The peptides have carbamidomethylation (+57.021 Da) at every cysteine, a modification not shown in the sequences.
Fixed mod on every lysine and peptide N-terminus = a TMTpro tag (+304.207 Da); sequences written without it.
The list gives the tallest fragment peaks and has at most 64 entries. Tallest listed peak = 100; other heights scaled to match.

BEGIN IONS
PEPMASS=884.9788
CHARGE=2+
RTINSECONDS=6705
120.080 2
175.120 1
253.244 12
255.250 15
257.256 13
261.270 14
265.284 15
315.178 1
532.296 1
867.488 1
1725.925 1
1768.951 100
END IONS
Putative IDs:
1. TEFQTNLVPYPR (toss-up, 60%)
Interpreted peaks: prec+ at 1768.951; imm(F) at 120.080; y(1)+ at 175.120; y(4)+ at 532.296

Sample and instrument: Sampled organism(s): Cricetulus griseus. Sample details: run type: fraction series; strain: CHO-K1 GS; material: cells; extract: tryptic peptides, high pH reversed-phase fraction; fraction: fraction 3. The digest was prepared with trypsin. Instrument used: timsTOF Pro.